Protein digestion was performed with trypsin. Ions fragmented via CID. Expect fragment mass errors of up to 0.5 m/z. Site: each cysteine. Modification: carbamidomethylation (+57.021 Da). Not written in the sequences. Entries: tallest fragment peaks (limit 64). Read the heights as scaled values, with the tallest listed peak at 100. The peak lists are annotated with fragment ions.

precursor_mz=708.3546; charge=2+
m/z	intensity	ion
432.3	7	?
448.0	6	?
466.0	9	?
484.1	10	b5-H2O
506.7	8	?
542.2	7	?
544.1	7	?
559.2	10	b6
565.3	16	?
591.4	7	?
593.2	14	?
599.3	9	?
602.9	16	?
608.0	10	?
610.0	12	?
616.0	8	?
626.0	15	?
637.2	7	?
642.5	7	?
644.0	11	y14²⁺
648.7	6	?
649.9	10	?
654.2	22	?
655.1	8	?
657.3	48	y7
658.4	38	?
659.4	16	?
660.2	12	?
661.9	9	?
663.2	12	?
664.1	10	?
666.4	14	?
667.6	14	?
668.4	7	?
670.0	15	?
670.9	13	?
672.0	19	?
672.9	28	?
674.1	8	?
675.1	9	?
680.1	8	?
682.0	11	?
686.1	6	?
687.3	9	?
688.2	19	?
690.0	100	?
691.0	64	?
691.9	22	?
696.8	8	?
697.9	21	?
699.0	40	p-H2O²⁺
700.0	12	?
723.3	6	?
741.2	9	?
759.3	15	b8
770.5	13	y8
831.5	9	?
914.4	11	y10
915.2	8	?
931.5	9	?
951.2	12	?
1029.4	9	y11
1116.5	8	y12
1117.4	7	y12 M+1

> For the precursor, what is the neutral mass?
The value is 1414.695 Da, the product of (m/z − 1.00728) and 2.

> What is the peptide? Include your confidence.
EAVSDGSLPEGGVAK (very high)

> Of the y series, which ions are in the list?
y7, y8, y10, y11, y12 and y14.

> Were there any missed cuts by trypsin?
Zero missed sites.